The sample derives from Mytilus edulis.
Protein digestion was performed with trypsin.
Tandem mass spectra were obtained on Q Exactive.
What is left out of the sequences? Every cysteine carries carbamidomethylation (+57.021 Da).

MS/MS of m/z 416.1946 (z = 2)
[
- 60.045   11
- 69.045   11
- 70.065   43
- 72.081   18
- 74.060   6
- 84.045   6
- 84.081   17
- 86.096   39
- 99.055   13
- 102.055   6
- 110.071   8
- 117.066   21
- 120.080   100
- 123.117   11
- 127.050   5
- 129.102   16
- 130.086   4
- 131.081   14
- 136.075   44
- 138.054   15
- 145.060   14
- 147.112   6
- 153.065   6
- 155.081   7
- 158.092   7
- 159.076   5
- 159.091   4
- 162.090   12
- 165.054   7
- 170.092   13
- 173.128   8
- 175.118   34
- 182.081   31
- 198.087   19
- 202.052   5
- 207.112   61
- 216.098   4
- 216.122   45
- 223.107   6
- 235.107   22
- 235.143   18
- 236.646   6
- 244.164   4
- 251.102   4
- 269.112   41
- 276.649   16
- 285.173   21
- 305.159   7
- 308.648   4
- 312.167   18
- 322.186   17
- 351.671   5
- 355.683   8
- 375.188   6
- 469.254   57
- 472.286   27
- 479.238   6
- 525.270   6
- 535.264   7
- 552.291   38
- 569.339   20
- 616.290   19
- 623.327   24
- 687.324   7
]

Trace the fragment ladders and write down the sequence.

Precursor neutral mass is 830.375 Da (m/z 416.1946, charge state 2+).

y series | from C-terminus | start H2O + H+ (19.018):
y1 175.118: +156.100 = R
y2 322.186: +147.068 = F
y3 469.254: +147.068 = F
y4 616.290: +147.036 = M(+15.99)
y5 687.324: +71.034 = A
Spacing between the final y ion and MH+: 144.06 = maybe G + S; order not shown

b-ion series, N-terminus onward, starting at 1.007 (a proton):
b2 145.060: +144.053 = maybe G + S; order not shown
b3 216.098: +71.038 = A

Result: (144.053 Da)AM[Oxidation]FFR, incomplete where a mass is shown.

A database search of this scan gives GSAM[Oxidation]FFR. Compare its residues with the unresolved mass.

GS weighs 144.053, for the gap of 144.053.
The peptide's calculated mass is 830.375 Da.

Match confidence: 99%
Peak identities:
- S immonium, 60.045
- a(2), 117.066
- F immonium, 120.080
- b(2)-H2O, 127.050
- b(2), 145.060
- y(1)-NH3, 158.092
- y(1), 175.118
- b(3)-H2O, 198.087
- b(3), 216.098
- y(4)-CH4SO++, 276.649
- y(2)-NH3, 305.159
- y(4)++, 308.648
- y(2), 322.186
- y(3), 469.254
- y(4)-CH4SO, 552.291
- y(4), 616.290
- y(5)-CH4SO, 623.327
- y(5), 687.324